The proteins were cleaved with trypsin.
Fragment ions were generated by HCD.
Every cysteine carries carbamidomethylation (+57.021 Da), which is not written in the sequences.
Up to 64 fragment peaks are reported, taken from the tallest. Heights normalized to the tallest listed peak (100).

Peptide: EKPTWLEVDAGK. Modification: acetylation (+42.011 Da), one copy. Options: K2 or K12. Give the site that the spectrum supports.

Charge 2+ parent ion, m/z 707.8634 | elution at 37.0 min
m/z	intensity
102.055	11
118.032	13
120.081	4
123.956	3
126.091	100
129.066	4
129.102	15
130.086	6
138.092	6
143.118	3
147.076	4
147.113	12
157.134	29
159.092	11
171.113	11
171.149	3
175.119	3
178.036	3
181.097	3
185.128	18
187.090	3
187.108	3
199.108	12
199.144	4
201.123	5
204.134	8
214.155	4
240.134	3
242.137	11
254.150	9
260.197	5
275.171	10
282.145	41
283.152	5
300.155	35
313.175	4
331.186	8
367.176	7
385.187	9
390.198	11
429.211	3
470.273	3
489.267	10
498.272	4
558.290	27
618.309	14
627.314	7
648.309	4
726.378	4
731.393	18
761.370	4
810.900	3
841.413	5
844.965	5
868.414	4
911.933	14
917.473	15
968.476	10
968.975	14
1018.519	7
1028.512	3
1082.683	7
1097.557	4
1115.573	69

The assignment to K2 agrees with y10^2 at 558.290, y7 at 731.393 and y10 at 1115.573, while the assignment to K12 does not. It is on K2, making the peptide EK[Acetyl]PTWLEVDAGK.

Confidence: 0.98
Peak labels:
a1: 102.055
imm(K(ac)-NH3): 126.091
int. AG: 129.066
y1-H2O: 129.102
y1-NH3: 130.086
imm(K(ac)): 143.118
y1: 147.113
imm(W): 159.092
int. PT-CO: 171.113
int. PT-H2O: 181.097
y2-NH3: 187.108
int. PT: 199.108
y2: 204.134
y3: 275.171
b2-H2O: 282.145
b2: 300.155
int. PTW-H2O: 367.176
int. PTW: 385.187
y4: 390.198
int. WLE: 429.211
y5: 489.267
int. PTWL: 498.272
y10^2: 558.290
y6: 618.309
int. PTWLE: 627.314
int. PTWLEV: 726.378
y7: 731.393
y8: 917.473
y9: 1018.519
y10-H2O: 1097.557
y10: 1115.573